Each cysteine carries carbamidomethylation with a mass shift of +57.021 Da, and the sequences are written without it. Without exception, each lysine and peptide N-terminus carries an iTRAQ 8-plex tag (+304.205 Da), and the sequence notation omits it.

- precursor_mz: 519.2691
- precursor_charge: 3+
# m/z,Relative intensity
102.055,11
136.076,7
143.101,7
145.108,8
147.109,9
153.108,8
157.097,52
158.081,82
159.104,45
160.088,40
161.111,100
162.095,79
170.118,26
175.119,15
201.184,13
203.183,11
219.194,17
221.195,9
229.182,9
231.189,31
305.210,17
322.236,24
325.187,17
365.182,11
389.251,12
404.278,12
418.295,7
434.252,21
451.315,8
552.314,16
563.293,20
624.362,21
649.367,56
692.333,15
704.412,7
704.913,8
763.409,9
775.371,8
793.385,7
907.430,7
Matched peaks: 175.119 (y1); 389.251 (y3); 552.314 (y4); 649.367 (y5); 325.187 (y5^2+); 763.409 (y6); 434.252 (b1); 563.293 (b2); 692.333 (b3); 793.385 (b4); 907.430 (b5); 775.371 (b4-H2O); 102.055 (immonium E); 136.076 (immonium Y); 305.210 (intact tag)
Assignment: Q[Deamidated]EETNPYITR
P(correct): 99%
Modifications: deamidation on Q1
Molecular formula: C60[13C]7H106N17[15N]O24
Mass error: +1.4 ppm
Share of listed intensity explained: 27%
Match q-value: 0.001
Taxon: Phaeodactylum tricornutum

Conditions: Organism(s): Phaeodactylum tricornutum. Recorded for this sample: material: cells. The sample was digested using trypsin. What were the spectra measured on? LTQ Orbitrap Velos.